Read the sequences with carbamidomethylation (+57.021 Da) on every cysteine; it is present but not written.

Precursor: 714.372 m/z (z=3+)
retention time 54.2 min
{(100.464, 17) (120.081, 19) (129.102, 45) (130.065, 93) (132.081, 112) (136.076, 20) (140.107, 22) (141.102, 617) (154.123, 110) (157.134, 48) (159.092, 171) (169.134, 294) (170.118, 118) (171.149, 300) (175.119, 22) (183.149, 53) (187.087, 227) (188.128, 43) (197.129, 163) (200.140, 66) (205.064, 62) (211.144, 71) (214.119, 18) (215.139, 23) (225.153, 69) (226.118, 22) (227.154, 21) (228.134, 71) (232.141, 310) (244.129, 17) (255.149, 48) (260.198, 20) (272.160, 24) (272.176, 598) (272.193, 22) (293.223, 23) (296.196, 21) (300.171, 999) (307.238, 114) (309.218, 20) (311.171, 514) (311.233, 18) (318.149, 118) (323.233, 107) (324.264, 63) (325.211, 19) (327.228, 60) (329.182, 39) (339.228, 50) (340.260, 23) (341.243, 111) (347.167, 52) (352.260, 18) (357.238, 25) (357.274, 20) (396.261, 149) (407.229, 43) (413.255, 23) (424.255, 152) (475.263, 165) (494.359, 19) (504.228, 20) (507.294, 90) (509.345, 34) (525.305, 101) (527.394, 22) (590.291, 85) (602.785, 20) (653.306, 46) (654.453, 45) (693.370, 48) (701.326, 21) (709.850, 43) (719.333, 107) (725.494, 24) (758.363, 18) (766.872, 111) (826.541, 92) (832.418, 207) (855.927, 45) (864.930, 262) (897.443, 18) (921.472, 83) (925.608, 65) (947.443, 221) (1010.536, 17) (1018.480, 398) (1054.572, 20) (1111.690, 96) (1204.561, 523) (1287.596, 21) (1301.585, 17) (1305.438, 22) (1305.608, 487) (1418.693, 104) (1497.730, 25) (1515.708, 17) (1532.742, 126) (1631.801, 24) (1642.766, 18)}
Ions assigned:
mz,ion
175.119,y1
232.141,y2
347.167,y3
475.263,y4
590.291,y5
719.333,y6
832.418,y7
947.443,y8
1018.480,y9
1204.561,y10
602.785,y10++
1305.608,y11
653.306,y11++
1418.693,y12
709.850,y12++
1532.742,y13
766.872,y13++
1631.801,y14
864.930,y15++
921.472,y16++
300.171,b2
413.255,b3
701.326,y6-H2O
1287.596,y11-H2O
1515.708,y13-NH3
758.363,y13-NH3++
855.927,y15-H2O++
272.176,a2
169.134,PV-CO internal
183.149,LP-CO internal
197.129,PV internal
200.140,NL-CO internal
211.144,LP internal
214.119,VN internal
215.139,LT internal
228.134,NL internal
244.129,DK internal
311.171,PVN internal
329.182,NLT internal
424.255,LPVN internal
525.305,PVNLT internal
159.092,Imm-W
Likeliest peptide: LWLPVNLTWADLEDKDGR
P(correct): 99%
Close rivals: none found
PTMs: none
Formula: C98H149N25O29
Monoisotopic mass: 2140.0953 Da
Matched intensity: 65%

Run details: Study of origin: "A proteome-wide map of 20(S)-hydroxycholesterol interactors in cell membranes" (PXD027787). The analysed material came from Mus musculus. Digestion protease: trypsin. Acquired with HCD fragmentation.